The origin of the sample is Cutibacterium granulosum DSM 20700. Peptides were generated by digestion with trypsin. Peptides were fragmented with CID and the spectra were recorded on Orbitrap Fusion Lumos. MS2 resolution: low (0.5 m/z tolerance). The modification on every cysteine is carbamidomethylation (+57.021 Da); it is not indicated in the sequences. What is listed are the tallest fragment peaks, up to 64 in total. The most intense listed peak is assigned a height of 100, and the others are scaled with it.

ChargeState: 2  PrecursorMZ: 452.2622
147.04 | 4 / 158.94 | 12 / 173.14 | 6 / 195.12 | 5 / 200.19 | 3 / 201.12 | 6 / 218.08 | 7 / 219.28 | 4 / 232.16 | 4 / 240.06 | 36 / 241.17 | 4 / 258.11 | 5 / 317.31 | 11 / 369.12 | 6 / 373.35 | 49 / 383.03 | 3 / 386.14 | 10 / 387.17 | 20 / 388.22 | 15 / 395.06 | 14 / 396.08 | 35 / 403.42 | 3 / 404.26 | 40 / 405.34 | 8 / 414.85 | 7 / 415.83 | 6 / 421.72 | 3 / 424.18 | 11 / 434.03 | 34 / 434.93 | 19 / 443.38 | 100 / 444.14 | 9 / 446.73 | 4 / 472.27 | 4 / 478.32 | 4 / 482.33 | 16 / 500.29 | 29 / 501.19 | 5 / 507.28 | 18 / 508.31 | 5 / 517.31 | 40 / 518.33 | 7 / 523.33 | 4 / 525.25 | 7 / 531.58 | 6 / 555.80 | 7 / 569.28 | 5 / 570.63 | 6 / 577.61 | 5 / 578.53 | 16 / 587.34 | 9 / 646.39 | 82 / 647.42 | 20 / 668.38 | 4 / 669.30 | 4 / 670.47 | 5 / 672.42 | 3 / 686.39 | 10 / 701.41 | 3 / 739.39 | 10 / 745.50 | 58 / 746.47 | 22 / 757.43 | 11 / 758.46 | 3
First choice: GTVELSVAK [99%]
Molecular formula: C39H70N10O14
Calculated monoisotopic mass: 902.5073 Da
Mass error: +2.8 ppm
Matched intensity: 68%
What each peak is:
443.38 → p-H2O^2
646.39 → y6
745.50 → y7
373.35 → y7^2
404.26 → y4
517.31 → y5
240.06 → b3-H2O
500.29 → b5
746.47 → y7 iso1
647.42 → y6 iso1
387.17 → b4
482.33 → b5-H2O
757.43 → b8
317.31 → y3
739.39 → b8-H2O
686.39 → b7
587.34 → b6
405.34 → y4 iso1
518.33 → y5 iso1
218.08 → y2
369.12 → b4-H2O
201.12 → y2-NH3
569.28 → b6-H2O
258.11 → b3
501.19 → b5 iso1
668.38 → b7-H2O
147.04 → y1
472.27 → a5
200.19 → y2-H2O
758.46 → b8 iso1